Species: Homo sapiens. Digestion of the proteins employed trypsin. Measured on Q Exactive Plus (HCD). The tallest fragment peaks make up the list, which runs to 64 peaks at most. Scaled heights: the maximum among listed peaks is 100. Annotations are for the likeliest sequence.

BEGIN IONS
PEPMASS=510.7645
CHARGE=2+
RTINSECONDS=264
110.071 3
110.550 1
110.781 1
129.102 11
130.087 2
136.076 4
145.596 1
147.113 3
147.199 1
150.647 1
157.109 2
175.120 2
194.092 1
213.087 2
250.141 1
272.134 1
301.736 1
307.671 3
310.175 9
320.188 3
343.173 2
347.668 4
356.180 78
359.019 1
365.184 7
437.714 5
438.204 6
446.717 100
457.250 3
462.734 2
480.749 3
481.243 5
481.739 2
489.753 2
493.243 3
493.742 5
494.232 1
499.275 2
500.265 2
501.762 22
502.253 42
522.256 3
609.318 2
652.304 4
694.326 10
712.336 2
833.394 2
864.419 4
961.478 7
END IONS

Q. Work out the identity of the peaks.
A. y1+ +K = 147.113, y2+ +Y = 310.175, y4+ +PD = 522.256, y7+ +GER = 864.419, b3+ +RGE = 343.173, b4+ +R = 499.275, b4++ = 250.141, b6++ +PD = 356.180, b7++ +Y = 437.714, y1-H2O+ = 129.102, y1-NH3+ = 130.087, b6-NH3+ = 694.326, b6-NH3++ = 347.668, parent-H2O++ = 501.762, parent-NH3++ = 502.253, int. PD = 213.087, immonium Y = 136.076

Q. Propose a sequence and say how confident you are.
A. RGERPDYK - probable

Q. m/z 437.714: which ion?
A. The ion observed at m/z 437.714 is b7++. It represents the first 7 residues (RGERPDY), charge 2+.

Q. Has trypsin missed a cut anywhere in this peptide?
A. The number of missed sites is 1: after R1.

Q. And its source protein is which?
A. Serine/arginine repetitive matrix protein 2 (SRRM2, Q9UQ35), residues 30 to 37.

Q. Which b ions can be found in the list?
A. b3, b4, b6 and b7.